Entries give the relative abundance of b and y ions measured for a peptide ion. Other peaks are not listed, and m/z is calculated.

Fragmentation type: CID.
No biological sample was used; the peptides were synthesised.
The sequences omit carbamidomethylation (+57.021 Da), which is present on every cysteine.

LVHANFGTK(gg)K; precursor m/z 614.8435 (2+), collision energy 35
508.767 = 100 <y8++>, 879.468 = 20 <y7>, 808.431 = 16 <y6>, 350.219 = 10 <b3>, 558.301 = 8 <y9++>,
547.320 = 6 <y4>, 694.388 = 6 <y5>, 1016.527 = 5 <y8>, 421.256 = 4 <b4>, 682.367 = 4 <b6>,
535.299 = 3 <b5>, 1082.574 = 3 <b9>, 389.251 = 2 <y2>, 490.298 = 2 <y3>, 541.791 = 1 <b9++>,
739.389 = 1 <b7>, 840.436 = 1 <b8>

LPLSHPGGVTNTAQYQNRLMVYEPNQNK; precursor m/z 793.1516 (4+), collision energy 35
962.970 = 100 <y15++>, 600.310 = 99 <y5>, 1139.592 = 74 <b21++>, 1090.057 = 73 <b20++>, 898.941 = 65 <y14++>,
760.064 = 60 <b21+++>, 892.416 = 57 <y7>, 727.041 = 49 <b20+++>, 998.489 = 49 <y16++>, 1024.537 = 47 <b19++>,
683.361 = 40 <b19+++>, 729.353 = 36 <y6>, 645.372 = 35 <b6>, 987.154 = 28 <y26+++>, 991.484 = 28 <y8>,
817.409 = 26 <y13++>, 687.362 = 25 <b14++>, 1019.505 = 24 <y27+++>, 753.380 = 21 <y12++>, 874.763 = 20 <y23+++>,
1049.013 = 19 <y17++>, 623.333 = 18 <b13++>, 1106.034 = 18 <y18++>, 587.814 = 17 <b12++>, 1221.123 = 17 <b22++>,
967.995 = 14 <b18++>, 1285.645 = 14 <b23++>, 768.894 = 13 <b15++>, 814.418 = 11 <b22+++>, 1122.525 = 11 <y9>,
446.712 = 10 <y7++>, 537.291 = 10 <b11++>, 548.319 = 10 <b5>, 858.483 = 10 <b9>, 959.531 = 9 <b10>,
832.923 = 8 <b16++>, 1073.574 = 8 <b11>, 1156.558 = 8 <y19++>, 496.246 = 7 <y8++>, 737.692 = 7 <y18+++>,
771.374 = 7 <y19+++>, 949.459 = 7 <y25+++>, 300.659 = 6 <y5++>, 642.316 = 6 <y15+++>, 1008.498 = 6 <b27+++>,
1245.659 = 6 <b13>, 503.257 = 5 <y4>, 702.393 = 5 <b7>, 429.745 = 4 <b9++>, 480.269 = 4 <b10++>,
545.275 = 4 <y13+++>, 618.308 = 4 <y10++>, 696.359 = 4 <y11++>, 759.415 = 4 <b8>, 889.945 = 4 <b17++>,
920.449 = 4 <y24+++>, 927.797 = 4 <b25+++>, 365.180 = 3 <y6++>, 561.766 = 3 <y9++>, 599.630 = 3 <y14+++>,
699.678 = 3 <y17+++>, 970.484 = 3 <b26+++>, 1174.621 = 3 <b12>, 1235.609 = 3 <y10>, 261.156 = 2 <y2>,
323.190 = 2 <b6++>, 324.228 = 2 <b3>, 804.397 = 2 <y20+++>, 823.404 = 2 <y21+++>, 842.412 = 2 <y22+++>,
1311.640 = 2 <y23++>, 1373.717 = 2 <b14>, 389.214 = 1 <y3>, 1206.092 = 1 <y20++>, 1391.710 = 1 <y11>

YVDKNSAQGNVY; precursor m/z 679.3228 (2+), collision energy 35
588.786 = 100 <b11++>, 580.273 = 47 <y5>, 539.252 = 19 <b10++>, 906.432 = 18 <b8>, 778.373 = 10 <b7>,
1095.506 = 9 <y10>, 1077.496 = 8 <b10>, 263.139 = 4 <b2>, 281.150 = 4 <y2>, 452.214 = 4 <y4>,
378.166 = 3 <b3>, 620.304 = 3 <b5>, 707.336 = 3 <b6>, 963.453 = 3 <b9>, 453.719 = 2 <b8++>,
506.261 = 2 <b4>, 651.310 = 2 <y6>, 852.385 = 2 <y8>, 980.480 = 2 <y9>, 1176.564 = 2 <b11>,
389.690 = 1 <b7++>, 548.257 = 1 <y10++>, 738.342 = 1 <y7>

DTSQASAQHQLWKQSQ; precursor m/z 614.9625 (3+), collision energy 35
813.903 = 100 <y14++>, 706.357 = 90 <y12++>, 670.839 = 45 <y11++>, 770.387 = 29 <y13++>, 848.906 = 22 <b15++>,
591.804 = 19 <y9++>, 584.273 = 18 <b11++>, 676.341 = 18 <y5>, 677.313 = 15 <b12++>, 805.390 = 14 <b14++>,
503.210 = 11 <b5>, 627.323 = 10 <y10++>, 527.731 = 8 <b10++>, 490.262 = 7 <y4>, 217.082 = 6 <b2>,
432.173 = 6 <b4>, 789.337 = 5 <b8>, 590.242 = 4 <b6>, 661.279 = 4 <b7>, 741.360 = 4 <b13++>,
234.108 = 1 <y2>, 338.674 = 1 <y5++>, 459.246 = 1 <y7++>, 864.427 = 1 <y15++>

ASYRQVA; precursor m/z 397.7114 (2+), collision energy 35
353.188 = 100 <b6++>, 636.346 = 21 <y5>, 705.368 = 16 <b6>, 606.299 = 8 <b5>, 159.076 = 7 <b2>,
473.283 = 6 <y4>, 303.653 = 5 <b5++>, 318.677 = 5 <y5++>, 189.123 = 4 <y2>, 362.193 = 4 <y6++>,
478.241 = 2 <b4>, 723.378 = 2 <y6>, 317.182 = 1 <y3>

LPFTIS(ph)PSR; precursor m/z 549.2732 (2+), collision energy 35
492.731 = 100 <y8++>, 444.205 = 66 <y7++>, 359.204 = 37 <y3>, 526.202 = 25 <y4>, 887.402 = 25 <y7>,
740.334 = 19 <y6>, 639.286 = 11 <y5>, 211.144 = 10 <b2>, 459.260 = 10 <b4>, 358.213 = 9 <b3>,
262.151 = 6 <y2>, 572.344 = 6 <b5>, 175.119 = 4 <y1>, 739.343 = 3 <b6>, 984.455 = 3 <y8>,
923.427 = 1 <b8>

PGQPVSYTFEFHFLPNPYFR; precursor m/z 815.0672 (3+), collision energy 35
1081.031 = 100 <y17++>, 793.399 = 15 <y6>, 982.970 = 11 <y15++>, 283.140 = 7 <b3>, 1173.571 = 7 <y19++>,
906.483 = 6 <y7>, 1053.552 = 6 <y8>, 696.346 = 5 <y5>, 769.359 = 4 <b13++>, 857.922 = 4 <y13++>,
939.454 = 4 <y14++>, 1032.504 = 4 <y16++>, 669.343 = 3 <y10++>, 595.809 = 2 <y9++>, 1190.611 = 2 <y9>,
479.261 = 1 <b5>, 582.303 = 1 <y4>, 1106.515 = 1 <b10>, 1145.060 = 1 <y18++>, 1253.584 = 1 <b11>

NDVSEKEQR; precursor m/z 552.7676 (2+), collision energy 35
438.233 = 100 <y7++>, 303.178 = 48 <y2>, 329.146 = 31 <b3>, 432.220 = 21 <y3>, 560.315 = 20 <y4>,
495.746 = 19 <y8++>, 230.077 = 17 <b2>, 388.698 = 10 <y6++>, 175.119 = 6 <y1>, 416.178 = 4 <b4>,
465.712 = 4 <b8++>, 345.182 = 2 <y5++>

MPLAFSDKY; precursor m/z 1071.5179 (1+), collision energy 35
890.444 = 100 <b8>, 762.349 = 88 <b7>, 730.341 = 41 <y6>, 560.290 = 31 <b5>, 659.304 = 23 <y5>,
843.425 = 16 <y7>, 413.222 = 15 <b4>, 940.477 = 13 <y8>, 512.235 = 12 <y4>, 647.322 = 10 <b6>,
342.185 = 9 <b3>, 425.203 = 3 <y3>, 310.176 = 2 <y2>

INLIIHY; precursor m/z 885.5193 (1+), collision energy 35
704.445 = 100 <b6>, 319.140 = 34 <y2>, 454.302 = 34 <b4>, 432.224 = 22 <y3>, 341.218 = 15 <b3>,
567.386 = 14 <b5>, 658.392 = 11 <y5>, 772.435 = 11 <y6>, 545.308 = 8 <y4>

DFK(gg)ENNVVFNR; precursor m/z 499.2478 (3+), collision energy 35
481.222 = 100 <b7++>, 535.299 = 88 <y4>, 436.230 = 37 <y3>, 530.757 = 22 <b8++>, 617.320 = 16 <y9++>,
268.153 = 6 <y4++>, 431.730 = 6 <y7++>, 634.283 = 6 <b4>, 263.103 = 4 <b2>, 961.437 = 4 <b7>,
862.453 = 3 <y7>, 289.162 = 2 <y2>, 505.241 = 2 <b3>, 218.619 = 1 <y3++>, 317.687 = 1 <y5++>,
604.291 = 1 <b9++>, 748.326 = 1 <b5>

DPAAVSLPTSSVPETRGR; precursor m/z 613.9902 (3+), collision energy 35
693.870 = 100 <y13++>, 743.405 = 94 <y14++>, 778.923 = 71 <y15++>, 593.812 = 44 <y11++>, 355.161 = 31 <b4>,
454.230 = 29 <b5>, 814.453 = 26 <y7>, 650.354 = 20 <y12++>, 284.124 = 19 <b3>, 541.262 = 8 <b6>,
654.346 = 5 <b7>, 213.087 = 3 <b2>, 358.196 = 1 <y6++>

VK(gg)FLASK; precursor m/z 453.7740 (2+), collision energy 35
565.334 = 100 <y5>, 305.182 = 24 <y3>, 404.240 = 18 <y6++>, 342.214 = 17 <b2>, 673.403 = 15 <b5>,
602.366 = 14 <b4>, 234.145 = 13 <y2>, 418.266 = 13 <y4>, 807.472 = 10 <y6>, 760.435 = 9 <b6>,
489.282 = 5 <b3>, 147.113 = 4 <y1>